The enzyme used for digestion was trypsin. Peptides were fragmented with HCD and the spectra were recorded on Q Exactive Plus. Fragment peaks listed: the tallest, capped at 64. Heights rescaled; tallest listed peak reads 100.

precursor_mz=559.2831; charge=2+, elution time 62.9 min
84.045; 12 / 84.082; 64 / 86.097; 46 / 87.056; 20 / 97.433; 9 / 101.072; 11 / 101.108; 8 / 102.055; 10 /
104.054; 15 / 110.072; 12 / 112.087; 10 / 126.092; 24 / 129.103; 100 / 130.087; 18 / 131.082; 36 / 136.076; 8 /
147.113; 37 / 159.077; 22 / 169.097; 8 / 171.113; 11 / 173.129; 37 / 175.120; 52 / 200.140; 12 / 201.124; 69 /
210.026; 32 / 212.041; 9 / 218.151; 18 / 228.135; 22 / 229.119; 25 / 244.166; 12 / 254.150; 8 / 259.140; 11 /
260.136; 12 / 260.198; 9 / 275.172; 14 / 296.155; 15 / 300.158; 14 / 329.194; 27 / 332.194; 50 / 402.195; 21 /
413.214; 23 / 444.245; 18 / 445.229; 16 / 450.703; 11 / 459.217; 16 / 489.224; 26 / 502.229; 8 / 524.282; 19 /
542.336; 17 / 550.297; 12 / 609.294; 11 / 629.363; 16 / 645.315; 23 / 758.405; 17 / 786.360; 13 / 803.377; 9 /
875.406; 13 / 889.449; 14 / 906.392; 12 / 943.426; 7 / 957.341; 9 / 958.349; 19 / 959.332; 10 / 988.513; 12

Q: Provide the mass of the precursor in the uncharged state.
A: Neutral mass: 1116.552 Da; formula: (m/z − 1.00728) × 2.

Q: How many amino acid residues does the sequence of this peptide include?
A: 10 amino acid residues.

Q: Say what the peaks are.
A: 147.113 (y1) | 218.151 (y2) | 444.245 (y4) | 629.363 (y6) | 758.405 (y7) | 889.449 (y8) | 445.229 (y8++) | 229.119 (b2) | 129.103 (y1-H2O) | 130.087 (y1-NH3) | 200.140 (y2-H2O) | 201.124 (a2) | 84.045 (E-H2O immonium) | 84.082 (K-NH3 immonium) | 86.097 (L/I immonium) | 101.108 (K immonium) | 102.055 (E immonium) | 104.054 (M immonium)

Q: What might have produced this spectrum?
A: DLMEGKPEAK, 0.99

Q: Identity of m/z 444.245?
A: m/z 444.245 is due to y4, that is, the last 4 residues (PEAK), charge 1+.

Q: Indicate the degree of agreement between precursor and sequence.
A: The theoretical m/z is 559.2815, which gives an error of +2.8 ppm.

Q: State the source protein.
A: Cytochrome c oxidase assembly protein COX19 (Cox19, Q8K0C8), residues 80 to 89.